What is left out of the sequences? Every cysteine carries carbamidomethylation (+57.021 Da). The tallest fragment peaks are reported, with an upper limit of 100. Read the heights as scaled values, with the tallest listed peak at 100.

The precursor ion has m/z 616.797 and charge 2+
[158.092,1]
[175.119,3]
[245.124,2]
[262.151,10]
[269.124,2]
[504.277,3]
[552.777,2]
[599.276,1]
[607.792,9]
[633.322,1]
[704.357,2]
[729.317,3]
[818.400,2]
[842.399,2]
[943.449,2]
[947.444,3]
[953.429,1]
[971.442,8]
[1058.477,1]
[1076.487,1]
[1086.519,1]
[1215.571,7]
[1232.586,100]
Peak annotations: {"y1 +R": 175.119, "y2 +S": 262.151, "y4 +LE": 504.277, "y5 +E": 633.322, "y6 +A": 704.357, "y7 +N": 818.400, "y8 +E": 947.444, "b6": 729.317, "b7 +L": 842.399, "b8 +E": 971.442, "b9 +S": 1058.477, "y1-17": 158.092, "y2-17": 245.124, "y9-17": 1086.519, "b2-17": 269.124, "b8-18": 953.429, "a8": 943.449, "parent-18^2": 607.792, "parent": 1232.586}
Assignment: ERENAELESR, probability 99%
Modifications: none
Molecular formula: C48H81N17O21
Calculated monoisotopic mass: 1231.5793 Da
Explained intensity: 93%
Bond coverage: 8 of 9
Species: Homo sapiens
Precursor neutral mass: 1231.579 Da
Termini: one end was not made by the enzyme
Order taken from the database: E1-R2

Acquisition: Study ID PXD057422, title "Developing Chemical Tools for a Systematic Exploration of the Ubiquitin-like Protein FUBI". Origin (species): Homo sapiens. Experimental condition: strain: HEK293T; material: cell lysate pulldown; extract: neutravidin affinity pulldown. Proteolysis: trypsin. Spectra from Orbitrap Exploris 480. Peaks come from MaxQuant's processed lists, in which most multiply charged fragments are given as 1+.